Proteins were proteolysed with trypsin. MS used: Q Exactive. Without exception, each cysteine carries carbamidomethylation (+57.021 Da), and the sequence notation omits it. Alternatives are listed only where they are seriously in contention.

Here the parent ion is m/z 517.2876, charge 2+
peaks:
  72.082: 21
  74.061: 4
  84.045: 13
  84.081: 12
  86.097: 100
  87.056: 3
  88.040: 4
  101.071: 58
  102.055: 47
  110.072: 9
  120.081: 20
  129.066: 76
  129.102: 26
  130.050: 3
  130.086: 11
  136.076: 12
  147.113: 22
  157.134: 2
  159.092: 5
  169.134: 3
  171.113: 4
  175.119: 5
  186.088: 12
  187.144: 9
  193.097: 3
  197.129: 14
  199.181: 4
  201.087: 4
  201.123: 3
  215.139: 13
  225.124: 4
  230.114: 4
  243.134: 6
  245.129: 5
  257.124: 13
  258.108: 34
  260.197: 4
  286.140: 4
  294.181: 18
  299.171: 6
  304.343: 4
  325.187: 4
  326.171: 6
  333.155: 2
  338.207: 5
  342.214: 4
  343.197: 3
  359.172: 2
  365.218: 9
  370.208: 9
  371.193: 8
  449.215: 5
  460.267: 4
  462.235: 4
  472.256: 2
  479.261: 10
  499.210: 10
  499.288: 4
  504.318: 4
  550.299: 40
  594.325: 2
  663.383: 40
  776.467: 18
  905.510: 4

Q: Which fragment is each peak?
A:
- imm. E-H2O, 84.045
- imm. K-NH3, 84.081
- imm. L/I, 86.097
- imm. N, 87.056
- a2, 101.071
- imm. E, 102.055
- imm. F, 120.081
- b2, 129.066
- y1-H2O, 129.102
- y1-NH3, 130.086
- y1, 147.113
- internal-AN, 186.088
- internal-AE, 201.087
- internal-EL-CO, 215.139
- internal-EL-H2O, 225.124
- a3, 230.114
- internal-EL, 243.134
- internal-ANA, 257.124
- b3, 258.108
- y2, 294.181
- internal-LAN, 299.171
- internal-NAF, 333.155
- a4, 343.197
- y3, 365.218
- internal-LANA, 370.208
- b4, 371.193
- y4-NH3, 462.235
- y4, 479.261
- y5, 550.299
- y6, 663.383
- y7, 776.467
- y8, 905.510

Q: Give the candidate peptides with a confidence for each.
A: GAELLANAFK
Certainty: 0.99

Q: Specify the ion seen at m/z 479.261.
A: Assignment for m/z 479.261: y4, i.e. the last 4 residues (NAFK), charge 1+.

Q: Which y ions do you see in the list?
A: y1, y2, y3, y4, y5, y6, y7 and y8.

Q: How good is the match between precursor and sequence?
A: m/z (calc) = 517.2875; error = +0.2 ppm.